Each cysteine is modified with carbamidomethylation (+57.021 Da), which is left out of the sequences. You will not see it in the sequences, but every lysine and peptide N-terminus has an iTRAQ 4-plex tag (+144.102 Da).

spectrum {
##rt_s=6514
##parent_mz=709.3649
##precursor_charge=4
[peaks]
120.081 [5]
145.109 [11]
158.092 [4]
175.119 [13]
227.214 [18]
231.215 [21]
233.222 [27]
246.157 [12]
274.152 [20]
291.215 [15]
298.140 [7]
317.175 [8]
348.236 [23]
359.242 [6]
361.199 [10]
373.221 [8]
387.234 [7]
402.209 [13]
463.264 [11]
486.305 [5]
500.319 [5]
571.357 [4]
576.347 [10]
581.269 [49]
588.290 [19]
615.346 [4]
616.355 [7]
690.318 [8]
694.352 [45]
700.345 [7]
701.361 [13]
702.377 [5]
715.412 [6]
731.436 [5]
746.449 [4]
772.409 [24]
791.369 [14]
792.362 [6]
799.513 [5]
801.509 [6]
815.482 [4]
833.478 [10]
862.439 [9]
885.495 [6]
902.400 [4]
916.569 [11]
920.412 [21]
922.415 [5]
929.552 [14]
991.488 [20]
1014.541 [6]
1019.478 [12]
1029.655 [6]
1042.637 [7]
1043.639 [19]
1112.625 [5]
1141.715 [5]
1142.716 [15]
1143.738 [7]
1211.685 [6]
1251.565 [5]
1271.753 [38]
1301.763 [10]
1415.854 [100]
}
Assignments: 291.215 = y1 +K, 348.236 = y2 +G, 463.264 = y3 +N[Deamidated], 576.347 = y4 +I, 746.449 = y6 +GI, 833.478 = y7 +S, 402.209 = b3 +AAD, 588.290 = b4 +W, 772.409 = b6 +IA, 885.495 = b7 +L, 1014.541 = b8 +E, 815.482 = y7-18, 929.552 = y8-17, 1042.637 = y9-17, 145.109 = tag ion
Proposed sequence: AADWIALEEAM[Oxidation]ENGNILSGIIN[Deamidated]GK
Chance of being right: 99%
Modified residues: oxidation on M11 and deamidation on N22
Calculated mass: 2833.4411 Da
Precursor error: -3.8 ppm
Share of listed intensity explained: 21%
Backbone bonds with an ion: 11 of 23
Measured neutral mass: 2833.430 Da
Stretches of unproven order: A1-D3, I5-A6, E9-L17, G19-I20

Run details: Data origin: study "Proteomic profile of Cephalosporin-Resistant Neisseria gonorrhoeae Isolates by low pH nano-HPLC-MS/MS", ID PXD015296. The biological material was derived from Neisseria gonorrhoeae. The sample was digested using trypsin. The data come from Q Exactive.